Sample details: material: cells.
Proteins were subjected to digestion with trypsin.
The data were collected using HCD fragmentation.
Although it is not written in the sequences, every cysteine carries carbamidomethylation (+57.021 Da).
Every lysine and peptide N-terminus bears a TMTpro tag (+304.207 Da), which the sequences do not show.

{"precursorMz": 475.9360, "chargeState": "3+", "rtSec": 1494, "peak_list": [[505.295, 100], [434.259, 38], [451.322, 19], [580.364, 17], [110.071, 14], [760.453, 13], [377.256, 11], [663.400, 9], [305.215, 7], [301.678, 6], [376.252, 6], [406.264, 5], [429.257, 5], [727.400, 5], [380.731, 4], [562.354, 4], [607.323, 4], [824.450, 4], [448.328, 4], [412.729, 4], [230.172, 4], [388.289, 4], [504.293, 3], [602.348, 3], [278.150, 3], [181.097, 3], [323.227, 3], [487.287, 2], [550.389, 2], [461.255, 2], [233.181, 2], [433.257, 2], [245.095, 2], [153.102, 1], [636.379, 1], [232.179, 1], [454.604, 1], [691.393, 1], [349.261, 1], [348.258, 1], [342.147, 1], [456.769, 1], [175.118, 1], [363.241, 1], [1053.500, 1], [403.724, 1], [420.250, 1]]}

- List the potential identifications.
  {"EAPPM(+15.99)EK": 0.99}

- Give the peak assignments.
  451.32 y1 | 580.36 y2 | 727.40 y3 | 824.45 y4 | 412.73 y4++ | 461.26 y5++ | 434.26 b1 | 505.30 b2 | 602.35 b3 | 562.35 y2-H2O | 663.40 y3-CH4SO | 760.45 y4-CH4SO | 380.73 y4-CH4SO++ | 403.72 y4-H2O++ | 429.26 y5-CH4SO++ | 487.29 b2-H2O | 406.26 a1 | 454.60 precursor-CH4SO+++ | 245.10 int PM(+15.99) | 342.15 int PPM(+15.99) | 305.22 whole tag

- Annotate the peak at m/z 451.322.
  The ion y1 accounts for m/z 451.322: the last residue (K), charge 1+.